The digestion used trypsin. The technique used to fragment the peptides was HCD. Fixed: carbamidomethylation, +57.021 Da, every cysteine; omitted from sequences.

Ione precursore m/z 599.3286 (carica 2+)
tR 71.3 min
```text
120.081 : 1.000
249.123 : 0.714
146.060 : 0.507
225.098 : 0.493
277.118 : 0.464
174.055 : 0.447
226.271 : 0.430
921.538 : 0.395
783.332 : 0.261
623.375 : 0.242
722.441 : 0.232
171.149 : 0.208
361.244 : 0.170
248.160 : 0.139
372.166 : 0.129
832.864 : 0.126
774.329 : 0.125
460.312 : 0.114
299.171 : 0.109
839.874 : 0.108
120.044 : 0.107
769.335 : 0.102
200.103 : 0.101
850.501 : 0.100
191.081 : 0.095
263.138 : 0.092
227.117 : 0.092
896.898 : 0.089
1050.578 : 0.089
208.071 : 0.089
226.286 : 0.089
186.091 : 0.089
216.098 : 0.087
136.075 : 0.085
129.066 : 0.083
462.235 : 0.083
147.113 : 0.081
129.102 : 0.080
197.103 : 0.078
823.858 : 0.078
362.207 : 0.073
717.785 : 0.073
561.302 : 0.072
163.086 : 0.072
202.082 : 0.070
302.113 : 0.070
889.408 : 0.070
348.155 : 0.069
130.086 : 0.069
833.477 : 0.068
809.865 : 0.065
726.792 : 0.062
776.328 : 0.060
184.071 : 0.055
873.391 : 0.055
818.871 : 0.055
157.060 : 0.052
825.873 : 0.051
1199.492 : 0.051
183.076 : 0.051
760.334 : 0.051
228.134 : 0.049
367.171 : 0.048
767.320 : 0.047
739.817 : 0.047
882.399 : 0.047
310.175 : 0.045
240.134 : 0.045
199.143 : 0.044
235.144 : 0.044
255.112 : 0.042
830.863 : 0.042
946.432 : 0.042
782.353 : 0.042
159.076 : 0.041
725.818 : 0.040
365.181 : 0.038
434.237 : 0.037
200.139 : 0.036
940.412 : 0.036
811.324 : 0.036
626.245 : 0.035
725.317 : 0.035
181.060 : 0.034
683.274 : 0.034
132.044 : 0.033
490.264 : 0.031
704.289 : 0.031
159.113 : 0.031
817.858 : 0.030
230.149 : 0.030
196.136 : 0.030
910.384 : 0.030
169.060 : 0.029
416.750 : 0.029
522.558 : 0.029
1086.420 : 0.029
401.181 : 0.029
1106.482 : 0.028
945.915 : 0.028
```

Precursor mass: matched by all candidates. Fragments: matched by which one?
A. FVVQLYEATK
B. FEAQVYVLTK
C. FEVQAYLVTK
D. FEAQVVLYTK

Selected: B, FEAQVYVLTK.

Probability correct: 0.99
What each peak is: 120.081 is immonium F; 249.123 is a2; 277.118 is b2; 921.538 is y8; 623.375 is y5; 722.441 is y6; 361.244 is y3; 248.160 is y2; 460.312 is y4; 299.171 is int(AQV); 850.501 is y7; 1050.578 is y9; 136.075 is immonium Y; 462.235 is int(AQVY); 147.113 is y1; 129.102 is y1-18; 362.207 is int(VYV); 348.155 is b3; 130.086 is y1-17; 833.477 is y7-17; 490.264 is int(QVYV); 230.149 is y2-18; 416.750 is y7-18^2+